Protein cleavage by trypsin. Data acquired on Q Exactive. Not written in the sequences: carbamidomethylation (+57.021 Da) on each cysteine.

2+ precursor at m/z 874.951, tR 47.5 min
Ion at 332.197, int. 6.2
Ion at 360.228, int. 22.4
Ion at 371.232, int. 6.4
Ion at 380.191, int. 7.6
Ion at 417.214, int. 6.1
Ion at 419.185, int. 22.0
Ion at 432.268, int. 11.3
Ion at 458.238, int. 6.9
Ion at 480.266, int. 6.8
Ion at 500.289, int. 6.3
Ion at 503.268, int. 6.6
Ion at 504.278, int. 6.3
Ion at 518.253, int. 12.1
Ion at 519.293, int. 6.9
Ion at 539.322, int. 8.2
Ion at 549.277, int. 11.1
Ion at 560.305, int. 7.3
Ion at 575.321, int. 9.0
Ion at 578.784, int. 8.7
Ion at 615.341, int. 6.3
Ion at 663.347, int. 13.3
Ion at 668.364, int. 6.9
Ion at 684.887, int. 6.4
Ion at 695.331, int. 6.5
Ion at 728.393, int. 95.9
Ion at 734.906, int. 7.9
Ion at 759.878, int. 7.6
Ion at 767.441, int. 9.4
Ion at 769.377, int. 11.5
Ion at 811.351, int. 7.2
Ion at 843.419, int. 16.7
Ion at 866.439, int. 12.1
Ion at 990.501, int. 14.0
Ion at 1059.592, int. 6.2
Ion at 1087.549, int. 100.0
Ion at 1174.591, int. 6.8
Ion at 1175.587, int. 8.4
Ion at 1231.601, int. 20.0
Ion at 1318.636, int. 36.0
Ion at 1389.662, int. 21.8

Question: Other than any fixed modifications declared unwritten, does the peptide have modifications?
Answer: Modifications to report: none.

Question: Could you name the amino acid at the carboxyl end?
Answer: R, that is, arginine.

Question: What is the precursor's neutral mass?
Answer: In daltons, 1747.887, from (m/z − 1.00728) × 2.

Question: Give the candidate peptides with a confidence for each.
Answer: VLFASGSPFDPIVDER
Estimated confidence: 99%
Close rivals: none

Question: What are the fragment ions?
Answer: y3 at 419.19, y4 at 518.25, y6 at 728.39, y7 at 843.42, y8 at 990.50, y9 at 1087.55, y10 at 1174.59, y11 at 1231.60, y12 at 1318.64, y13 at 1389.66, y13(2+) at 695.33, b3 at 360.23, b6 at 575.32, y10-18(2+) at 578.78, y14-18(2+) at 759.88, b5-18 at 500.29, precursor-17(2+) at 866.44, internal-LFA at 332.20, y10+i at 1175.59

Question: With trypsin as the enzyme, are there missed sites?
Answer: Count: 0.

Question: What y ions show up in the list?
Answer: y3, y4, y6, y7, y8, y9, y10, y11, y12 and y13.